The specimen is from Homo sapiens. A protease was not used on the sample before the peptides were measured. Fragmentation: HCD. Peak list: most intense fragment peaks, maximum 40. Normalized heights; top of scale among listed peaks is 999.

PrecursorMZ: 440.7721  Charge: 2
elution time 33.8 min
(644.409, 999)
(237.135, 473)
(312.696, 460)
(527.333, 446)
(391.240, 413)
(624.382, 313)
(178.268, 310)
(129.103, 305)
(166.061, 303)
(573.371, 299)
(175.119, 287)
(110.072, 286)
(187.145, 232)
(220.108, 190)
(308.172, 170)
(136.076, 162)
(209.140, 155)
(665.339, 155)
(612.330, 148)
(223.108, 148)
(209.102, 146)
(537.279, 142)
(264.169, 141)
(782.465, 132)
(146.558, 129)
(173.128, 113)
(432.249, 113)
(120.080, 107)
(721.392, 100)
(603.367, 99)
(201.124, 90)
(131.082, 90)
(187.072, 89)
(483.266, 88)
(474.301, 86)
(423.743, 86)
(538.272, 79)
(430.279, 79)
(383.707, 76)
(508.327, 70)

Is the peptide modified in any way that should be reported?
Nope.

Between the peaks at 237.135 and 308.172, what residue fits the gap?
The spacing of 71.037 matches alanine (A), whose residue mass is 71.037.

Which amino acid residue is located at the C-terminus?
Arginine, written R.

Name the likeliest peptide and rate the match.
1. VHAVVTVR, 0.99

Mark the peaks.
immonium H	110.072
y1	175.119
a2	209.140
b2	237.135
b3	308.172
y7++	391.240
y4	474.301
y5	573.371
y6	644.409

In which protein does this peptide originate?
AP-2 complex subunit sigma (AP2S1, P53680), residues 35 to 42.

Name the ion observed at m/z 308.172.
The peak at m/z 308.172 comes from b3, that is, the first 3 residues (VHA), charge 1+.